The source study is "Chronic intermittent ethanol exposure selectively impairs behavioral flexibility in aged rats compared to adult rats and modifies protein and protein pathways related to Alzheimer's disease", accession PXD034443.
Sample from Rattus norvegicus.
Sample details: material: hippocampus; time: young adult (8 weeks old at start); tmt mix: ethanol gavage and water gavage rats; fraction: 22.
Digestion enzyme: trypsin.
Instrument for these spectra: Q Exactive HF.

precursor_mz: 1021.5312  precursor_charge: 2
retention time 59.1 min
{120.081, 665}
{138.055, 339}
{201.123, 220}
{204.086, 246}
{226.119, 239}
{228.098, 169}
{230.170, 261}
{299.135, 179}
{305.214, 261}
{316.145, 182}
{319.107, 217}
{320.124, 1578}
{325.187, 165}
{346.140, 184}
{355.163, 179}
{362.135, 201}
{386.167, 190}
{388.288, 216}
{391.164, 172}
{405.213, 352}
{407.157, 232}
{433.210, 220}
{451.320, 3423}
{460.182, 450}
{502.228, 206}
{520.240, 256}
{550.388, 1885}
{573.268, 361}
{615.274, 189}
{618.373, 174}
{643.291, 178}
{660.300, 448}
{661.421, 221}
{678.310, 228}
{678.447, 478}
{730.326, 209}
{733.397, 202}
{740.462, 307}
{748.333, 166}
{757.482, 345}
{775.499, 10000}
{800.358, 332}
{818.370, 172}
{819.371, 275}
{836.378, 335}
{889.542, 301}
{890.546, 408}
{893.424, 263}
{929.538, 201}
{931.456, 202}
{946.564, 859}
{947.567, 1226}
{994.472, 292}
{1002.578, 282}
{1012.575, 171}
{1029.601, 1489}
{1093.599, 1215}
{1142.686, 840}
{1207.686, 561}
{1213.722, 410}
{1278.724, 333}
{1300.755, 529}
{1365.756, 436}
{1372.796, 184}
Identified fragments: y1 +K[+304.2071] = 451.320 | y2 +V = 550.388 | y3 +Q = 678.447 | y4 +P = 775.499 | y5 +N = 889.542 | y6 +G = 946.564 | y7 +M[+15.9949] = 1093.599 | b3 +FGD = 320.124 | b4 +L = 433.210 | b5 +S = 520.240 | b7 +SA = 678.310 | b9 +SA = 836.378 | y3-NH3 = 661.421 | y6-NH3 = 929.538 | y7-CH4SO = 1029.601 | y8-CH4SO = 1142.686 | y9-CH4SO = 1213.722 | y10-CH4SO = 1300.755 | b5-H2O = 502.228 | b7-H2O = 660.300 | b9-H2O = 818.370 | b10-H2O = 931.456 | a4 = 405.213 | int LS = 201.123 | int PQ = 226.119 | int M[+15.9949]GN = 319.107 | int PQV = 325.187 | Imm-F = 120.081 | cleaved tag = 305.214
Potential peptides:
1. FGDLSSASAIM[+15.9949]GNPQVK[+304.2071] | near certain, 99%
PTMs: oxidation on M11 and a TMTpro tag on K17
Mass error: +0.2 ppm
Matched intensity: 73%
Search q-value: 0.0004
Source protein: Hemoglobin subunit beta-2 (P11517)
Location: 46-62
Protein's organism: Rattus norvegicus
Residues the ladder does not order: F1-D3, S6-A7, S8-A9